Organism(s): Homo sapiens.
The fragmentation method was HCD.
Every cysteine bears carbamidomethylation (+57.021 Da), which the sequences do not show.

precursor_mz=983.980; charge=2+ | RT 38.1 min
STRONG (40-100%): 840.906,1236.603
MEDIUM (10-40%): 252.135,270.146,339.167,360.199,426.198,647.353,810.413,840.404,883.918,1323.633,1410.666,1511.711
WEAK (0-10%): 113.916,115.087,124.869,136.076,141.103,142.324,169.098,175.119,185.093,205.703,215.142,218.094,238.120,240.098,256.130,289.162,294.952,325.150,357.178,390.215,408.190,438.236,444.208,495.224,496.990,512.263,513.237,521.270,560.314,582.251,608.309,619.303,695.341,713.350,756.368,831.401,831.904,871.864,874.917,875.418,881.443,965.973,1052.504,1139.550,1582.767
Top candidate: LSSPATSSPSGNAYSSLANR, 0.99
Elemental formula: C81H131N25O32 | Cleavages seen: 16 of 19 | From protein: Aryl hydrocarbon receptor nuclear translocator 2 (ARNT2, Q9HBZ2) | Species: Homo sapiens | Neutral mass: 1965.945 Da
Marked peaks: {"imm(Y)": 136.076, "internal PA-CO": 141.103, "internal PA": 169.098, "y1": 175.119, "internal SP": 185.093, "internal SPA-H2O": 238.120, "internal SPA": 256.130, "b3-H2O": 270.146, "y2": 289.162, "internal SPAT": 357.178, "y3": 360.199, "b5-H2O": 438.236, "internal PATSS": 444.208, "y5": 560.314, "y6": 647.353, "b8-H2O": 713.350, "y15^2": 756.368, "y7": 810.413, "y17-H2O^2": 831.401, "y17-NH3^2": 831.904, "y17^2": 840.404, "y17^2+i": 840.906, "y18-H2O^2": 874.917, "y18-NH3^2": 875.418, "y8": 881.443, "y18^2": 883.918, "y10": 1052.504, "y11": 1139.550, "y12": 1236.603, "y13": 1323.633, "y14": 1410.666, "y15": 1511.711, "y16": 1582.767}